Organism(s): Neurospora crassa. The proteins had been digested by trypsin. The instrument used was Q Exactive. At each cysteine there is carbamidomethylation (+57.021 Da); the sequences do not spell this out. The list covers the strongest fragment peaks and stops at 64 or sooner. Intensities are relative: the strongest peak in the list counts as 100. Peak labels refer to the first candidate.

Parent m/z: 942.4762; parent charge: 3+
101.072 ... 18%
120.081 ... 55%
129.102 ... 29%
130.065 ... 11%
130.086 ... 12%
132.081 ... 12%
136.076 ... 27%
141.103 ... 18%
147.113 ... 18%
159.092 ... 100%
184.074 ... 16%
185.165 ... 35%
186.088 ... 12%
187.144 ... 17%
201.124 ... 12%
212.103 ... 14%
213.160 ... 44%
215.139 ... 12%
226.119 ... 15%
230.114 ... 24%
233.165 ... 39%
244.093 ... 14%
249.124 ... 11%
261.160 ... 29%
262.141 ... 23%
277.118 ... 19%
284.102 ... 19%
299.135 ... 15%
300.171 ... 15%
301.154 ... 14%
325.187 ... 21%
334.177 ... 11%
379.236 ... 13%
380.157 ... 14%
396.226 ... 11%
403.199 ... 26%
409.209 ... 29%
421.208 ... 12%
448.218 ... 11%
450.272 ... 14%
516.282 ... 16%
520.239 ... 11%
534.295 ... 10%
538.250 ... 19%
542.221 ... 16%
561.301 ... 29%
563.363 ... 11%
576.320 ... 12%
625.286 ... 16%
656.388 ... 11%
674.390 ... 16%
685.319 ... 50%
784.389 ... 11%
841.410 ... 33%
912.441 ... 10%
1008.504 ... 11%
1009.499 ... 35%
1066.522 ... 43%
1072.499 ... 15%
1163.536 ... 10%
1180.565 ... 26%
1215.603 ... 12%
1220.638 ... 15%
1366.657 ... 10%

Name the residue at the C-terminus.
Lysine [K].

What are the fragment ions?
y1 +K at 147.113 | y2 +D at 262.141 | y3 +F at 409.209 | y4 +E at 538.250 | y5 +F at 685.319 | y6 +V at 784.389 | y7 +G at 841.410 | y7^2 at 421.208 | y8 +A at 912.441 | y9 +P at 1009.499 | y10 +G at 1066.522 | y11 +N at 1180.565 | b2 +LF at 261.160 | b5 +TQA at 561.301 | b6 +I at 674.390 | y1-H2O at 129.102 | y1-NH3 at 130.086 | y4-H2O at 520.239 | y8-NH3^2 at 448.218 | y11-NH3 at 1163.536 | b11-H2O at 1215.603 | a2 at 233.165 | internal TI-CO at 187.144 | internal TQ-H2O at 212.103 | internal TI at 215.139 | internal GPA at 226.119 | internal TQ at 230.114 | internal NE at 244.093 | internal FT at 249.124 | internal FE at 277.118 | internal LW at 300.171 | internal PAGV at 325.187 | Q immonium at 101.072 | F immonium at 120.081 | W immonium at 159.092

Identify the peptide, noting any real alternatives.
LFTQAINESQTILWNGPAGVFEFDK (0.99)

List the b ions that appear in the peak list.
b2, b5 and b6.

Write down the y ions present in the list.
y1, y2, y3, y4, y5, y6, y7, y8, y9, y10 and y11.

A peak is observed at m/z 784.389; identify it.
The annotation at m/z 784.389 is y6, which stands for the last 6 residues (VFEFDK), charge 1+.